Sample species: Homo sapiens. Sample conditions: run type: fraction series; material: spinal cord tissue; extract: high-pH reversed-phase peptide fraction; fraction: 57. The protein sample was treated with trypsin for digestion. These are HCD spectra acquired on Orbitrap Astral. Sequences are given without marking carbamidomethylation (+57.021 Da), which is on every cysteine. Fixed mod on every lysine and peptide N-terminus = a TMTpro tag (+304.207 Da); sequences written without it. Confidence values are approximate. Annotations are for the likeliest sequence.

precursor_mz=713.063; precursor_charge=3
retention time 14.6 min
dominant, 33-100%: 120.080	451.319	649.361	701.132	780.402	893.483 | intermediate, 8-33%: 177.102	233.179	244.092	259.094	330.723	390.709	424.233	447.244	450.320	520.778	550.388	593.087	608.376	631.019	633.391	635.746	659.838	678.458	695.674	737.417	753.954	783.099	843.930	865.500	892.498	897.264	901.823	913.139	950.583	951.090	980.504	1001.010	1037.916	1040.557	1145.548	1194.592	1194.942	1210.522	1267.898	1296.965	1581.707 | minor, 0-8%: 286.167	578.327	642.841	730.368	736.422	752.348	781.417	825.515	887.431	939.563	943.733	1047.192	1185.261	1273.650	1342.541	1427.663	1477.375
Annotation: 451.319 y1+ +K; 550.388 y2+ +V; 825.515 y4+ +FQ; 939.563 y6+ +GG; 578.327 b2+ +SW; 649.361 b3+ +A; 780.402 b4+ +M; 893.483 b5+ +L; 1040.557 b6+ +F; 865.500 y5-NH3+; 120.080 F immonium
Leading candidate: SWAMLFASGGFQVK [0.99]
Chemical formula: C88[13C]14H155N19[15N]4O24S
Share of listed intensity explained: 40%
Cleavages seen: 9 of 13
Source protein: Lambda-crystallin homolog (CRYL1, Q9Y2S2)
Location: 20-33
Measured neutral mass: 2136.167 Da
Order taken from the database: S1-W2, A7-S8, F11-Q12